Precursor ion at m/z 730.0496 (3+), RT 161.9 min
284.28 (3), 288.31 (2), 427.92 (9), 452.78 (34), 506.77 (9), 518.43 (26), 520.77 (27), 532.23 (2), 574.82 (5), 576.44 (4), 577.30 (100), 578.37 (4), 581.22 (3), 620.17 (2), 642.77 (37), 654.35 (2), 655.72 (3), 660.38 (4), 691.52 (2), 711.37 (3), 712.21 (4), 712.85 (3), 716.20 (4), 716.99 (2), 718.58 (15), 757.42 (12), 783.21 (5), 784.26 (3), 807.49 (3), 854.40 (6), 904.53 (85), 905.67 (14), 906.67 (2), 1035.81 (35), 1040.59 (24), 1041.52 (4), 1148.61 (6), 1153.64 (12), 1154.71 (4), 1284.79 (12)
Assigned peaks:
288.31  y2+
427.92  b6++
452.78  y7++
518.43  y8++
520.77  b7++
532.23  y4+
574.82  y9++
577.30  b8++
642.77  b9++
660.38  y5+
691.52  b10++
757.42  b5+
807.49  y6+
854.40  b6+
904.53  y7+
905.67  y7+ isotope
1040.59  b7+
1041.52  b7+ isotope
1148.61  y9+
1153.64  b8+
1154.71  b8+ isotope
1284.79  b9+
Call: [TMT6plex]-IIADDPWLMPFQDEIR
Confidence in the match: 99%
Calculated monoisotopic mass: 2187.1237 Da
Precursor error: +1.5 ppm
Bonds covered: 9 of 15
Source protein: 1,4-alpha-glucan branching enzyme (PAPYR_4113, A0ABQ8UQU5)
Position in protein: 51-66

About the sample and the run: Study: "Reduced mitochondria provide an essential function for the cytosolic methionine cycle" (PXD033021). Species sampled: Paratrimastix pyriformis. Sample details: material: cells; tmt channels: differential centrifugation subcellular fractions (LOPIT). The protease here was trypsin. Peptides were fragmented with CID and the spectra were recorded on Orbitrap Fusion. The fragment scans are low resolution (about ±0.5 m/z).